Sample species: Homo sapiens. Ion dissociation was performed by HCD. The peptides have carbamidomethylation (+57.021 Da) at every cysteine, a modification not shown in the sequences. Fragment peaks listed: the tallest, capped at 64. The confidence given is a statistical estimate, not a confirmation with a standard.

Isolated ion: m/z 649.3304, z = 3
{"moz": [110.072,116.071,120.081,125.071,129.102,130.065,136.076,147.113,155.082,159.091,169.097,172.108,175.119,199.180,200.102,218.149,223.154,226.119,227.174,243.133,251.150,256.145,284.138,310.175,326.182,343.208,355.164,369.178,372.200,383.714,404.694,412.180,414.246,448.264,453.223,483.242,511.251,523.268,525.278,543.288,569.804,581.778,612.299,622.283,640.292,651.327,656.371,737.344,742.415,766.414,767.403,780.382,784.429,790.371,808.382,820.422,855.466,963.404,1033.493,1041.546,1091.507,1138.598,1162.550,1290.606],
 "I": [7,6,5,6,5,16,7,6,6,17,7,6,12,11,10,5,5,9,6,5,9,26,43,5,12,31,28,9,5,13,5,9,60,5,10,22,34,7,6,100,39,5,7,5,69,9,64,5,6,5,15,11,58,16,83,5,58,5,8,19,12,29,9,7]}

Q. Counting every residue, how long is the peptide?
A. The peptide has 19 residues.

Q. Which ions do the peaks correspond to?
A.
175.119 → y1+
343.208 → y3+
172.108 → y3++
414.246 → y4+
543.288 → y5+
656.371 → y6+
784.429 → y7+
855.466 → y8+
1041.546 → y9+
1138.598 → y10+
569.804 → y10++
155.082 → b2+
226.119 → b3+
355.164 → b4+
412.180 → b5+
511.251 → b6+
640.292 → b7+
737.344 → b8+
808.382 → b9+
1091.507 → b11+
1162.550 → b12+
1290.606 → b13+
326.182 → y3-NH3+
525.278 → y5-H2O+
766.414 → y7-H2O+
767.403 → y7-NH3+
383.714 → y7-H2O++
622.283 → b7-H2O+
790.371 → b9-H2O+
612.299 → a7+
780.382 → a9+
169.097 → int PA
200.102 → int AQ
243.133 → int LE
256.145 → int PW-CO
284.138 → int PW
369.178 → int EAPA
523.268 → int PAPWA
651.327 → int PAPWAQ
159.091 → immonium W

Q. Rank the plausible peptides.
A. PGAEGVEPAPWAQLEAPAR - almost certain

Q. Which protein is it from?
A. Fanconi anemia group E protein (FANCE, Q9HB96), residues 9 to 27.